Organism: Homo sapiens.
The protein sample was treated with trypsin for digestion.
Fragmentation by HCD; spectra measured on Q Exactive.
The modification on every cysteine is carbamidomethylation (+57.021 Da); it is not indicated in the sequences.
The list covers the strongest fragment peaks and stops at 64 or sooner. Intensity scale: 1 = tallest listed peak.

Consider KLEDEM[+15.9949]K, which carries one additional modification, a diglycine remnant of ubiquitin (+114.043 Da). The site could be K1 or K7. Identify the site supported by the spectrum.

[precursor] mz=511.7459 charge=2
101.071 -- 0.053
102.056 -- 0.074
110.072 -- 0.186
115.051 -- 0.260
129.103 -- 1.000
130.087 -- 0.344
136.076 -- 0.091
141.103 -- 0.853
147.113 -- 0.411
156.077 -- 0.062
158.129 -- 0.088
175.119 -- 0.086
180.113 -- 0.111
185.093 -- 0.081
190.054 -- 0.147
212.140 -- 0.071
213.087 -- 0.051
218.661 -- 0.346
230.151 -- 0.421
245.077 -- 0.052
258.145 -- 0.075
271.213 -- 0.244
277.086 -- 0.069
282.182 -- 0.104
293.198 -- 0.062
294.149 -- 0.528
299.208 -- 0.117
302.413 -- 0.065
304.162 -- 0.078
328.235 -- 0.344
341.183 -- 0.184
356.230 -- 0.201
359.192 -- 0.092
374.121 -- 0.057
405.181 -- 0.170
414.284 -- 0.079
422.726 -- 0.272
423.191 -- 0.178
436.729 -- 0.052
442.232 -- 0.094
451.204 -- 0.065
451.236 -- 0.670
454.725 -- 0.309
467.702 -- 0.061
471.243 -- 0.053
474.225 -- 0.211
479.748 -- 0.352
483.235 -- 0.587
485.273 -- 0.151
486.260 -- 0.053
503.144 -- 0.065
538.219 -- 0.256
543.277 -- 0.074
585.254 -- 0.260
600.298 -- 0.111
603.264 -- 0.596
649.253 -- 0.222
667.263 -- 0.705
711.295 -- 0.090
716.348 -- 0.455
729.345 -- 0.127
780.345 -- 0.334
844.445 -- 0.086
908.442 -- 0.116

The site is K1, and the peptide is written K[+114.0429]LEDEM[+15.9949]K. Ion evidence (y1+ at 147.113, y2+ at 294.149 and y5+ at 667.263) fits K1, not K7.

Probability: 99%
Interpreted peaks: 102.056 Imm-E; 129.103 y1-H2O+; 130.087 y1-NH3+; 147.113 y1+; 230.151 y2-CH4SO+; 294.149 y2+; 328.235 a2+; 356.230 b2+; 359.192 y3-CH4SO+; 374.121 int(EDE); 405.181 y3-H2O+; 423.191 y3+; 479.748 precursor-CH4SO++; 485.273 b3+; 538.219 y4+; 600.298 b4+; 603.264 y5-CH4SO+; 649.253 y5-H2O+; 667.263 y5+; 716.348 y6-CH4SO+; 729.345 b5+; 780.345 y6+